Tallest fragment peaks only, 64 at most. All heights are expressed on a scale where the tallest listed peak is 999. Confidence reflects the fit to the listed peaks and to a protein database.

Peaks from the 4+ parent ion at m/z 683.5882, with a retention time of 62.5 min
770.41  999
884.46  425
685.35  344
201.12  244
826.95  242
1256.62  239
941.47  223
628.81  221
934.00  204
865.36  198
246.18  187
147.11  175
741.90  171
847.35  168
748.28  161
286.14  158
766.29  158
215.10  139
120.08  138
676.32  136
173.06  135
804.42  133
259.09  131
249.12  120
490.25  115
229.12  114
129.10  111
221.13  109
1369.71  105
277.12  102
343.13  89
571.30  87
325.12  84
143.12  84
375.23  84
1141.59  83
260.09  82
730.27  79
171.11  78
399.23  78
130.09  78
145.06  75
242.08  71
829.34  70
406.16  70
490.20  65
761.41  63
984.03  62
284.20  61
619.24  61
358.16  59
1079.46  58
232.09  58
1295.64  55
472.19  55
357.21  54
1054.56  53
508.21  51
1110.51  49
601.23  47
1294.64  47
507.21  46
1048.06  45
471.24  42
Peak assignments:
120.08,F immonium
129.10,y1-H2O
130.09,y1-NH3
143.12,int. IG-CO
145.06,a2
147.11,y1
171.11,int. IG
173.06,b2
201.12,int. SL
215.10,int. VD
221.13,int. TF-CO
229.12,int. EV
232.09,a3
242.08,b3-H2O
246.18,y2
249.12,int. TF
259.09,int. EE
260.09,b3
277.12,int. FE
284.20,int. IGL
286.14,int. DIG
343.13,b4-H2O
357.21,y3-H2O
358.16,int. EEV
375.23,y3
399.23,int. DIGL
406.16,int. FEE
471.24,y8 2+
490.20,b5-H2O
490.25,y4
507.21,int. TFEE
508.21,b5
571.30,y10 2+
619.24,b6-H2O
628.81,y11 2+
676.32,y6
685.35,y12 2+
741.90,y13 2+
748.28,b7-H2O
761.41,y14-H2O 2+
766.29,b7
770.41,y14 2+
804.42,y7
826.95,y15 2+
847.35,b8-H2O
865.36,b8
884.46,y16 2+
934.00,y17 2+
941.47,y8
1048.06,y19 2+
1054.56,y9
1079.46,b10
1141.59,y10
1256.62,y11
1369.71,y12
Peptide: DGSTFEEVVDIGLIDSLHKADDEVK (0.99)
Modified residues: none; Chemical formula: C118H187N29O45; Error: +0.0 ppm; Intensity explained: 93%; Bonds covered: 21 of 24; Stretches of unproven order: D1-G2, T4-F5, A20-D21

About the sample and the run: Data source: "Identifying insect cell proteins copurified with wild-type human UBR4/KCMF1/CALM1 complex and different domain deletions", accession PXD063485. The material is from Trichoplusia ni. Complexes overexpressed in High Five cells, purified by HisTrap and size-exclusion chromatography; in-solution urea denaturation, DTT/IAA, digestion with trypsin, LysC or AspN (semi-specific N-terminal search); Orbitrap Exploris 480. The sample: strain: High Five cells; material: purified recombinant human UBR4/KCMF1/CALM1 complex with copurified insect proteins; extract: HisTrap affinity and size-exclusion purification. The digesting enzyme was trypsin. MS instrument: Orbitrap Exploris 480 | fragmentation: HCD.